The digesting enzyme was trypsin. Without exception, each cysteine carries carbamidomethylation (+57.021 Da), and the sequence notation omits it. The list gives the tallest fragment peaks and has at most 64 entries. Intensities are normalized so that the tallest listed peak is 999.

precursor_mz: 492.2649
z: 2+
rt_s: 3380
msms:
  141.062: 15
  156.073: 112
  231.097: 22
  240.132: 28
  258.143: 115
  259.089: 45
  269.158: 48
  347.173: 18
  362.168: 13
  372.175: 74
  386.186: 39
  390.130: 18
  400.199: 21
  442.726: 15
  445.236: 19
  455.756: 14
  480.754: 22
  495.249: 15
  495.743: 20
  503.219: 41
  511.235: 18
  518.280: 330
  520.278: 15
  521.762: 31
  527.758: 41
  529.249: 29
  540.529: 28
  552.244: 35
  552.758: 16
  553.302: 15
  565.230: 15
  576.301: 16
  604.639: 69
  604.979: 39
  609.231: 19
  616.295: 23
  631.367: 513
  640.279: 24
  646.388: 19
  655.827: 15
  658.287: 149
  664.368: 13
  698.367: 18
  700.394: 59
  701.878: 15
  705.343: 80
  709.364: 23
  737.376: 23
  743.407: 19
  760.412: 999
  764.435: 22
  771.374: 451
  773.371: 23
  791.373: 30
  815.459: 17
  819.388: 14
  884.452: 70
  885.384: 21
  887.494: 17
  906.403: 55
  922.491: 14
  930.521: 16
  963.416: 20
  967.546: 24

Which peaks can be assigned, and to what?
771.37,y6+
658.29,y5+
372.18,internal-IEE
884.45,y7+
269.16,y2+
386.19,y6++
529.25,y4+
640.28,y5-H2O+
400.20,y3+
511.24,y4-H2O+
390.13,internal-EEM
442.73,y7++

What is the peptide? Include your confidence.
- VLIEEMIH	very strong, 99%

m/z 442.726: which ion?
The signal at m/z 442.726 corresponds to y7++, namely the last 7 residues (LIEEMIH), charge 2+.

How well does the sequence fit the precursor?
The theoretical m/z is 492.2652, which gives an error of -0.5 ppm.